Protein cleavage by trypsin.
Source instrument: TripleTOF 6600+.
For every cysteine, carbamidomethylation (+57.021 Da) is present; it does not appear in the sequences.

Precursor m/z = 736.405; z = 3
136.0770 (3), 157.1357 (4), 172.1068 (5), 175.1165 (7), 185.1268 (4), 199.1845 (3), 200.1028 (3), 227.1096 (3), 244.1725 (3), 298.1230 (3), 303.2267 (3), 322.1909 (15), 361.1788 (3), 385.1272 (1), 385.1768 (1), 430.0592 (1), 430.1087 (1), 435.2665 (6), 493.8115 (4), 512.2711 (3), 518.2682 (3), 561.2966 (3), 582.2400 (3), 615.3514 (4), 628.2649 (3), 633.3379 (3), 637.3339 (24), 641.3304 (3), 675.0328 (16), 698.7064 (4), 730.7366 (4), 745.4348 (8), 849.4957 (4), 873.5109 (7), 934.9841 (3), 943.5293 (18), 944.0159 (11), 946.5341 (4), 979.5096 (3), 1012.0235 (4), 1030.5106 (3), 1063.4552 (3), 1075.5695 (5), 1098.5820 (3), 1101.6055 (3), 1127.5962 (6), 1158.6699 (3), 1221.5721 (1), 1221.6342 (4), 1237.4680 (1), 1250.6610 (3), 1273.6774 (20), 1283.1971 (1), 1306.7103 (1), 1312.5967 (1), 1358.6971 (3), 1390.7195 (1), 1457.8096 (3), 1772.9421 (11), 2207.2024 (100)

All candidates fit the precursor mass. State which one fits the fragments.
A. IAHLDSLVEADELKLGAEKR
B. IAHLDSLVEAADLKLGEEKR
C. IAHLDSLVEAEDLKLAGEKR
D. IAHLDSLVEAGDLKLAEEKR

Choice D, IAHLDSLVEAGDLKLAEEKR. In terms of matched b and y ions, the counts are 11 for A, 12 for B, 11 for C and 17 for D.

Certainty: confident, 99%
Interpreted peaks:
| m/z | ion |
|---|---|
| 175.12 | y(1) |
| 561.30 | y(4) |
| 745.43 | y(6) |
| 873.51 | y(7) |
| 493.81 | y(8)++ |
| 1101.61 | y(9) |
| 1158.67 | y(10) |
| 615.35 | y(11)++ |
| 1457.81 | y(13) |
| 1772.94 | y(16) |
| 943.53 | y(17)++ |
| 185.13 | b(2) |
| 322.19 | b(3) |
| 435.27 | b(4) |
| 637.33 | b(6) |
| 849.50 | b(8) |
| 1221.63 | b(12) |
| 934.98 | y(17)-NH3++ |
| 944.02 | b(18)-H2O++ |
| 157.14 | a(2) |
| 730.74 | p-NH3+++ |